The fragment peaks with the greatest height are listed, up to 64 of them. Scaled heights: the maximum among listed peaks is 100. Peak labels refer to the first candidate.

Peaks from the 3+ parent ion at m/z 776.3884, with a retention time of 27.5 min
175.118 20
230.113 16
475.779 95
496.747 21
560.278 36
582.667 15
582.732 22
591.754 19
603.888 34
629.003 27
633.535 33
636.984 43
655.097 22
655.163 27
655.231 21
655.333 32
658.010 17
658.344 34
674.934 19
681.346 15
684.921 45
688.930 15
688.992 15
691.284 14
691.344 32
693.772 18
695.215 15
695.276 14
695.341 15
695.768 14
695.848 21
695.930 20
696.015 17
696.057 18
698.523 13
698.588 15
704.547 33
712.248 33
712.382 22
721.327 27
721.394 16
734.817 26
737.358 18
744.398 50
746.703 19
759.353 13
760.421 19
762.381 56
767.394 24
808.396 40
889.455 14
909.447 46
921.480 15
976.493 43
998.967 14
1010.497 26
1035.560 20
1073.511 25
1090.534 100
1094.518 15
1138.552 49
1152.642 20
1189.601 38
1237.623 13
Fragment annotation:
ion	m/z
y10	1090.534
b7	762.381
b10	1138.552
b8	909.447
y9	976.493
y11	1189.601
b6	691.344
b9	1010.497
y10-NH3	1073.511
b9-H2O++	496.747
y7	760.421
y8	889.455
b18++	998.967
b11	1237.623
Proposed peptide: KTC(+57.02)TTVAFTQVNSEDK(+58.01)GALAK, 0.70
Measured neutral mass: 2326.143 Da

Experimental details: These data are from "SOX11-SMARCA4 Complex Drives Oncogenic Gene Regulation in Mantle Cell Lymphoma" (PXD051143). The sample was taken from Homo sapiens. Experimental condition: strain: JVM2; material: nuclear protein extract; genotype: BioID2-SOX11 fusion; treatment: doxycycline 0.1 ug/mL and biotin 50 uM; time: 24 h; extract: streptavidin pull-down of biotinylated proteins. The proteins were cleaved with trypsin. For these measurements the instrument was Orbitrap Fusion Lumos and fragmentation was done by HCD.